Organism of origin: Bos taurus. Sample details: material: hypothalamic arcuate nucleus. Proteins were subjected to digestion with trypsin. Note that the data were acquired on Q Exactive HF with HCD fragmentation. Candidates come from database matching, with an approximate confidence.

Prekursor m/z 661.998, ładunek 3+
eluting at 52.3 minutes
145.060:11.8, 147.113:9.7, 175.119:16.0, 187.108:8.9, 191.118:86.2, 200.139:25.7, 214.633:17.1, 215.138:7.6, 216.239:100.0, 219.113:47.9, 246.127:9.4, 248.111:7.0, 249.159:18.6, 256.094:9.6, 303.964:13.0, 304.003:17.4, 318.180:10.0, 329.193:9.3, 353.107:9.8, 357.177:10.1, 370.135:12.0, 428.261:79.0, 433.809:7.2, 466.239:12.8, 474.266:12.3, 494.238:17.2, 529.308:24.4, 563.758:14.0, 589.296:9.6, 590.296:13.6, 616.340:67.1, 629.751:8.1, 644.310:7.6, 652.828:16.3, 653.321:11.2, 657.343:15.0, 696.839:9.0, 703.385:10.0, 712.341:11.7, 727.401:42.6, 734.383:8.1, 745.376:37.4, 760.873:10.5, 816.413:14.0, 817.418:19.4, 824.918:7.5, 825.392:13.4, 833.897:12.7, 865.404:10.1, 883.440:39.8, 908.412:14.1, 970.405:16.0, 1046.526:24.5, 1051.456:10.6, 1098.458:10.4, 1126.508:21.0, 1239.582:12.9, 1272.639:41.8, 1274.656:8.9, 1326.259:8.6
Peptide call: AFVEQHPTTDLESTPGRV (prob. 90%)
Chemical formula: C86H134N24O30
Theoretical neutral mass: 1982.9698 Da
Explained intensity: 48%
Bonds covered: 8 of 17
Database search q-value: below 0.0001
Protein's organism: Bos taurus
Observed mass: 1982.972 Da
Order not shown by the fragments: A1-F2, E4-H6, P7-D10, P15-V18
What each peak is: 428.261 is y4, 214.633 is y4++, 529.308 is y5, 616.340 is y6, 745.376 is y7, 1272.639 is y12, 833.897 is y15++, 883.440 is y16++, 589.296 is y16+++, 219.113 is b2, 318.180 is b3, 712.341 is b6, 1126.508 is b10, 563.758 is b10++, 1239.582 is b11, 696.839 is y13-NH3++, 760.873 is y14-NH3++, 825.392 is y15-NH3++, 191.118 is a2, 357.177 is internal-VEQ